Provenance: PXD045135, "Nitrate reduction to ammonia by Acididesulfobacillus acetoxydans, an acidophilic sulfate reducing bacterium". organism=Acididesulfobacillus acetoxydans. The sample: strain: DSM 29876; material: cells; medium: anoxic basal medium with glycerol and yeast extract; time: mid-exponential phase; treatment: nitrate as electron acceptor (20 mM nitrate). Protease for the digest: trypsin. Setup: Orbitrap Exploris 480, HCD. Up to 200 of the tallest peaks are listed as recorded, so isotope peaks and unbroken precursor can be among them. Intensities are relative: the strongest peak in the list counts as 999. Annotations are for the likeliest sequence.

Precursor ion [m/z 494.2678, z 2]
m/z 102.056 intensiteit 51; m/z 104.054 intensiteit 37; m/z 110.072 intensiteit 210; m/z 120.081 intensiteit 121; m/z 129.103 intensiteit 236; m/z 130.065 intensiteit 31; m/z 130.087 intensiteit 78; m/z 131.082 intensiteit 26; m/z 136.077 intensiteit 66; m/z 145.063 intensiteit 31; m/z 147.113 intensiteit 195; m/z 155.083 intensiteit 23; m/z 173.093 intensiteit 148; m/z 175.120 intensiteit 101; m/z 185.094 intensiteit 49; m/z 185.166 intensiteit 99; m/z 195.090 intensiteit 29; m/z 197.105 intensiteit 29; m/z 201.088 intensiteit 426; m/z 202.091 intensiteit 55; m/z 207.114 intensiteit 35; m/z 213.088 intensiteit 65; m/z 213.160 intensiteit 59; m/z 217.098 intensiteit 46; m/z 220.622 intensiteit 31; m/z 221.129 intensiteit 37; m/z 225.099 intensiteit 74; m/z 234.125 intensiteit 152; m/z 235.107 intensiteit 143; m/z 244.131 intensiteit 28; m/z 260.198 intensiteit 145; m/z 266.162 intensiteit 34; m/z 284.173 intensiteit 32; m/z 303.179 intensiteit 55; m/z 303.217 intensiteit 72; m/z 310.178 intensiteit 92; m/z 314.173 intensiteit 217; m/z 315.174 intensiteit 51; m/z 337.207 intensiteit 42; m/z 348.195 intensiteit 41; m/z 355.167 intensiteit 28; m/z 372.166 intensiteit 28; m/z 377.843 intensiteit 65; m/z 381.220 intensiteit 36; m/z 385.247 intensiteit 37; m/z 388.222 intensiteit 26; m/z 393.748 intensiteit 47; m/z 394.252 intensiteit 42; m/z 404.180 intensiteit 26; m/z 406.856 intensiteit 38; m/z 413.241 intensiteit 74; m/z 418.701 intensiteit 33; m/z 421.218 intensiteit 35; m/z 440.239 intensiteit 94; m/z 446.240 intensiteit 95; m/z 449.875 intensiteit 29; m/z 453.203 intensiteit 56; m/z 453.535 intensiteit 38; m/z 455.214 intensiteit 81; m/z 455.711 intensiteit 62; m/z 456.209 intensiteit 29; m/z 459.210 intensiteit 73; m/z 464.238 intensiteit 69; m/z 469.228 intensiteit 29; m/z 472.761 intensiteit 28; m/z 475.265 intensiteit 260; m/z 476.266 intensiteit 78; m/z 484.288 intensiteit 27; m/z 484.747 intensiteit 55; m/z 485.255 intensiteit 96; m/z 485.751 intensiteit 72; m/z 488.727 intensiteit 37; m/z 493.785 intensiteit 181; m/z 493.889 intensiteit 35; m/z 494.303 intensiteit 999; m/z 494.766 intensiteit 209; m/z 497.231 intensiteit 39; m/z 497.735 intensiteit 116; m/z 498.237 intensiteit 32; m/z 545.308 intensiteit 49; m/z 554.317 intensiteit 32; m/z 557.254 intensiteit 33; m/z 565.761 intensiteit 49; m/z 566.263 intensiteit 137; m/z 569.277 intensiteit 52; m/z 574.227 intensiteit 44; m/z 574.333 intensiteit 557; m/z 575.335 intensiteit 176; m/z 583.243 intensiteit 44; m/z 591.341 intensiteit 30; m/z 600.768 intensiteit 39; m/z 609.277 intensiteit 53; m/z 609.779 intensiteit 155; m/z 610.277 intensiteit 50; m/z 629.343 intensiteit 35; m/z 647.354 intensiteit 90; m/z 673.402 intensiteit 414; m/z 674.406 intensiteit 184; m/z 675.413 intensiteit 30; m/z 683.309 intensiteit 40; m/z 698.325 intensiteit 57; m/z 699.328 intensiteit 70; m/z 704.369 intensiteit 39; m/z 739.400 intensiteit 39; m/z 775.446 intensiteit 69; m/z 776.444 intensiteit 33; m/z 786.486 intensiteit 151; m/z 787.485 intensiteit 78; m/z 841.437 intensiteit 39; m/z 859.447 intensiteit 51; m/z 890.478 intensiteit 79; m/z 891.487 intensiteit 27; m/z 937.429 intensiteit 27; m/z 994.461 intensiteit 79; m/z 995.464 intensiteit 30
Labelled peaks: 110.072 (immonium H); 129.103 (y1-18); 130.087 (y1-17); 136.077 (immonium Y); 147.113 (y1); 185.094 (a2); 213.088 (b2); 266.162 (y2-18); 284.173 (y2); 388.222 (y6^2+); 421.218 (b7^2+); 484.288 (y4); 485.255 (precursor-18^2+); 485.751 (precursor-17^2+); 629.343 (y5-18); 647.354 (y5); 704.369 (b6); 775.446 (y6); 776.444 (y6 13C); 841.437 (b7); 890.478 (y7); 891.487 (y7 13C)
Leading candidate: PDKYTVHK
Reliability: fairly high, 90%
PTMs: none; Backbone bonds with an ion: 6 of 7; Protein: PRD domain protein (DEACI_2005, A0A8S0VXS4); Specificity: one end was not made by the enzyme